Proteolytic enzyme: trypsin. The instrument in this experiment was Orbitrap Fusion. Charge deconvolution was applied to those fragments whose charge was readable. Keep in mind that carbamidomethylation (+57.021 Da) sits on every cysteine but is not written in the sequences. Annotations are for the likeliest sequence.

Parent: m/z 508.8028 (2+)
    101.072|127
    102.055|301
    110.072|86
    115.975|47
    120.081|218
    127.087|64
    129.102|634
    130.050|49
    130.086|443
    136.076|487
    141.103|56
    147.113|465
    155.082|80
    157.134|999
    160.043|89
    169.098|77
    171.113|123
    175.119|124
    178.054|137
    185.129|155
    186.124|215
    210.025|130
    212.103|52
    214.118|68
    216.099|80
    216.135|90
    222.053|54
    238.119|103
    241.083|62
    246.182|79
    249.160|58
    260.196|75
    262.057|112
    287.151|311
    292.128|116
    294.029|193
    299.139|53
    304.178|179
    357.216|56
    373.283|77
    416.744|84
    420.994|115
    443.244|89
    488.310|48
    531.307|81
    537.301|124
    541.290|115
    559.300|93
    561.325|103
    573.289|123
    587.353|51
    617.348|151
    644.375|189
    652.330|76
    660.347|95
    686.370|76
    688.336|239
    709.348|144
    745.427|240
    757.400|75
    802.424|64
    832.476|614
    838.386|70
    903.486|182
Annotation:
ion	m/z
immonium E	102.055
y1-H2O	129.102
y1-NH3	130.086
y1	147.113
a2	157.134
b2	185.129
y2	260.196
y3	373.283
y7++	416.744
y4	488.310
y5	617.348
b7	757.400
y7	832.476
Best match: AISKEDLLK (99%)
Modifications: none; Monoisotopic mass: 1015.5914 Da; Intensity explained: 41%; Cleavages seen: 6 of 8